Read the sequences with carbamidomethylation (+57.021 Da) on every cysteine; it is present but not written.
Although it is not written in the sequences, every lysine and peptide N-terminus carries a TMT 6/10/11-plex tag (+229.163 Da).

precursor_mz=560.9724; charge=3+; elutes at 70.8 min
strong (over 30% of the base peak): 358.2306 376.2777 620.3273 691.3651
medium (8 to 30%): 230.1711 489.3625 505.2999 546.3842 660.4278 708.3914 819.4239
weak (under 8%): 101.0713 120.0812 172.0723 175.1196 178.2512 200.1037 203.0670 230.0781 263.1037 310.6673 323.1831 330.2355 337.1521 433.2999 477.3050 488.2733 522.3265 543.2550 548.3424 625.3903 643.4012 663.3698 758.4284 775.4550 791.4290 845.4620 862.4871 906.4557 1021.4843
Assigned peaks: y1 +K 376.2777; y2 +L 489.3625; y3 +G 546.3842; y4 +N 660.4278; y5 +D 775.4550; y6 +S 862.4871; b1 +Q 358.2306; b2 +F 505.2999; b3 +D 620.3273; b4 +A 691.3651; b5 +Q 819.4239; b6 +S 906.4557; b7 +D 1021.4843; y4-NH3 643.4012; y5-NH3 758.4284; y6-NH3 845.4620; b2-NH3 488.2733; a1 330.2355; a2 477.3050; a4 663.3698; a5 791.4290; NG internal 172.0723; AQ internal 200.1037; SD internal 203.0670; DN internal 230.0781; FD internal 263.1037; Q immonium 101.0713; F immonium 120.0812; tag ion 230.1711
Best hit: QFDAQSDNGLK (almost certain)
Theoretical neutral mass: 1679.8884 Da | Precursor error: +4.1 ppm | Explained intensity: 92% | Backbone bonds with an ion: 10 of 10 | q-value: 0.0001 | Protein: DUF1156 domain-containing protein (Dhaf_0638, B8FV57) | Protein positions: 492-502 | Stretches of unproven order: none

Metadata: Sample organism: Desulfitobacterium hafniense DCB-2. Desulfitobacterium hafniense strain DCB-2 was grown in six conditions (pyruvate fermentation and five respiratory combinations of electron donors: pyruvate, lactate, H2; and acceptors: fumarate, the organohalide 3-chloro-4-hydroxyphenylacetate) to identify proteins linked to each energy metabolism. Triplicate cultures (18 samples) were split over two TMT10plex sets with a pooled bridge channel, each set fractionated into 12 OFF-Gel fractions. Recorded for this sample: strain: DCB-2; material: cells; extract: OFF-Gel peptide fraction; fraction: 01. Protein digestion was performed with trypsin. Tandem mass spectra were obtained on Orbitrap Fusion Lumos by means of HCD fragmentation.